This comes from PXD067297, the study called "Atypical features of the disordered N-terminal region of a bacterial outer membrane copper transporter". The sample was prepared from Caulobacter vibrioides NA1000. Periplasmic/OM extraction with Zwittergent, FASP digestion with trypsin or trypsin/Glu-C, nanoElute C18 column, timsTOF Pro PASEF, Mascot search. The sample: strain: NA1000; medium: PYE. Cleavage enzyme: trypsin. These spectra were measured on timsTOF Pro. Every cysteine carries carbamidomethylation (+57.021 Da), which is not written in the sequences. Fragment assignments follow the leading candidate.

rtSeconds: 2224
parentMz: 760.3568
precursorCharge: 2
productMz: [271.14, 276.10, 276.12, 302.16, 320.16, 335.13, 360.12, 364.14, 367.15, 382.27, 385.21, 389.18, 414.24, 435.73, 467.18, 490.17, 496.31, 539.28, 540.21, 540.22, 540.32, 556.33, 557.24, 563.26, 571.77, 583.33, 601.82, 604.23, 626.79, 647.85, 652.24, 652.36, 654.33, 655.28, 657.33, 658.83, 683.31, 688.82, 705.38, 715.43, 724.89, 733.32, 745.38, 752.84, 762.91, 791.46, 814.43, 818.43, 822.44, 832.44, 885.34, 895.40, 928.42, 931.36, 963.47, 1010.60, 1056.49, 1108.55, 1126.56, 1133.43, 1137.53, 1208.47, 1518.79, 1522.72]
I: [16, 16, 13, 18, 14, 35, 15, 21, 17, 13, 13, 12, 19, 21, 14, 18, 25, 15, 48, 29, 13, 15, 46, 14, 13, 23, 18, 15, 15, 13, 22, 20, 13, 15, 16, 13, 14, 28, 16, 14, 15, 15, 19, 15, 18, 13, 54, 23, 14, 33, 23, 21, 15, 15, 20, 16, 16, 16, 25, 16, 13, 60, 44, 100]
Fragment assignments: 557.24 -> y5, 1208.47 -> y12, 832.44 -> b9, 963.47 -> b10, 1126.56 -> b11, 540.21 -> y5-NH3, 496.31 -> b5-H2O, 583.33 -> b6-H2O, 814.43 -> b9-H2O, 1108.55 -> b11-H2O, 276.10 -> int SGM, 276.12 -> int TSS, 335.13 -> int YGN
Rank 1: IVVTTSSSGMYGNFG
Match confidence: 0.70
Measured neutral mass: 1518.699 Da